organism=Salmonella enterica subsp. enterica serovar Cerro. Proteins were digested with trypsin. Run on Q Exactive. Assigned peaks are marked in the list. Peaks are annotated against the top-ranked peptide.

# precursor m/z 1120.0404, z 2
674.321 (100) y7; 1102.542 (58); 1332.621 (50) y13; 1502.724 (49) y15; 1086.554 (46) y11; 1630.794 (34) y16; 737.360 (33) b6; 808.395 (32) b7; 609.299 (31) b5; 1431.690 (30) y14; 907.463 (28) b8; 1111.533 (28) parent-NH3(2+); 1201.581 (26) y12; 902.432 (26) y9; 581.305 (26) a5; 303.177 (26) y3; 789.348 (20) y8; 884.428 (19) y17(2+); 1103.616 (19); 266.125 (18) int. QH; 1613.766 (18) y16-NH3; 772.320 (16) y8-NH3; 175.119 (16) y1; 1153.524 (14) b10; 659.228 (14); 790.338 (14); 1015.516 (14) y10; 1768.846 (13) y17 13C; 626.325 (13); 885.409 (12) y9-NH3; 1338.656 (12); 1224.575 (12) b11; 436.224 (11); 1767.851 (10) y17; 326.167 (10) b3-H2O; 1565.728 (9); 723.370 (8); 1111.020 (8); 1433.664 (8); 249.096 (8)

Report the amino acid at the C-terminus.
Arginine, R.

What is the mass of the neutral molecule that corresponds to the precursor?
2238.066 Da, which is the difference m/z − 1.00728 multiplied by 2.

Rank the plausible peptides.
LTEQHQAVMDAILDGNAEGAR (prob. 0.99)

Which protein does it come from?
Transcriptional regulator LldR (lldR, A0A2T9Q9C2), residues 195 to 215; the same sequence is also encoded elsewhere (other genes: 2).

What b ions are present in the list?
b5, b6, b7, b8, b10 and b11.

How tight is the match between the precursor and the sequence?
Expected m/z 1120.0422; deviation -1.6 ppm.